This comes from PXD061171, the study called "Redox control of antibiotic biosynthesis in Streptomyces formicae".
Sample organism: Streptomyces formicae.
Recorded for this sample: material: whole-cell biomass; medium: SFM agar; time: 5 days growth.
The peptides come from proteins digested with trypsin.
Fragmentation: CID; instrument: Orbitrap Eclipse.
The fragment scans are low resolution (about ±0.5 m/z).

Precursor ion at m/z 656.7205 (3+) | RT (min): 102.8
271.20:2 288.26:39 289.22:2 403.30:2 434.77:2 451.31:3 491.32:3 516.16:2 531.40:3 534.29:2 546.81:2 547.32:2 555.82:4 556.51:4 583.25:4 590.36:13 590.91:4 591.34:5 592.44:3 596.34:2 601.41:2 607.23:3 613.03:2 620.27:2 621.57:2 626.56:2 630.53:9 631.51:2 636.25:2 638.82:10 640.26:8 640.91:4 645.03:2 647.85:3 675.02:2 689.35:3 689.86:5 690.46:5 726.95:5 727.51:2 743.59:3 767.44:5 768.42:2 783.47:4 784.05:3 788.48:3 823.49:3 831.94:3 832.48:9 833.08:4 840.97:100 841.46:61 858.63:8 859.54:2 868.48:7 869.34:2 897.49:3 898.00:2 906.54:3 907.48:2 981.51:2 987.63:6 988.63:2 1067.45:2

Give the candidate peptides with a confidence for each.
[TMTpro]-LLVLDELTNHLDIR (near certain)

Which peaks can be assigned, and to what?
y2 (288.26); y3 (403.30); y7 2+ (434.77); y8 2+ (491.32); b2 (531.40); y9 2+ (555.82); b3 (630.53); b3 isotope (631.51); b10 2+ (726.95); b4 (743.59); y6 (767.44); y6 isotope (768.42); b11 2+ (783.47); b12 2+ (840.97); b5 (858.63); b5 isotope (859.54); y7 (868.48); y7 isotope (869.34); b6 (987.63); b6 isotope (988.63)